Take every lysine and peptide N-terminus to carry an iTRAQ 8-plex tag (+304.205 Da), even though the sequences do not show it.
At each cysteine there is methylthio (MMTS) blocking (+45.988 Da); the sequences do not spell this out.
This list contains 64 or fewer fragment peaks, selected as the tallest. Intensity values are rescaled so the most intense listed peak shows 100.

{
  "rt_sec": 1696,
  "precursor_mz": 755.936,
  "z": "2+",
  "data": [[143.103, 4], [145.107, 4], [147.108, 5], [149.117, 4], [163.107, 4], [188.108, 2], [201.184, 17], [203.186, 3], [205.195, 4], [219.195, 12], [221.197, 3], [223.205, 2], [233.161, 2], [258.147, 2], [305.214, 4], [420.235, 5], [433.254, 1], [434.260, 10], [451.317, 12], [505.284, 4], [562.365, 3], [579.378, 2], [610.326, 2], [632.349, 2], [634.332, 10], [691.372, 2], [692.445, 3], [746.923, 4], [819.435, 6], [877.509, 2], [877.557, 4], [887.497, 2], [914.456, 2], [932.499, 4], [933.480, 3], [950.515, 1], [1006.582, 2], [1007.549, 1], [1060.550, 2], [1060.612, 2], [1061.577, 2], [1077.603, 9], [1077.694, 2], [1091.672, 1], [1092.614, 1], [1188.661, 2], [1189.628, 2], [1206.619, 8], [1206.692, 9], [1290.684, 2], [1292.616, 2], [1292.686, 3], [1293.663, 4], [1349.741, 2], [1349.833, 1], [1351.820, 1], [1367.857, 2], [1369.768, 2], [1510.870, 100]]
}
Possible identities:
#1 EAEGQLQK (confidence 98%)
Modifications: only the fixed ones
Share of listed intensity explained: 52%
Bonds covered: 5 of 7
Source protein: Plectin (PLEC, Q15149)
Stretches of unproven order: G4-L6
Peak identities: 451.317 = y1+, 579.378 = y2+, 877.557 = y5+, 1006.582 = y6+, 1077.603 = y7+, 434.260 = b1+, 505.284 = b2+, 634.332 = b3+, 932.499 = b6+, 1060.550 = b7+, 1060.612 = y7-NH3+, 746.923 = p-H2O++, 1510.870 = p+, 305.214 = whole tag

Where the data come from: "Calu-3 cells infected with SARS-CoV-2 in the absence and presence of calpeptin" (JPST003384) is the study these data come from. The sample was taken from Homo sapiens. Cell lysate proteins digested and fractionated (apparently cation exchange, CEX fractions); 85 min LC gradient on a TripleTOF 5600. Conditions of this sample: strain: Calu-3; material: cells. Digestion: trypsin. Source instrument: TripleTOF 5600.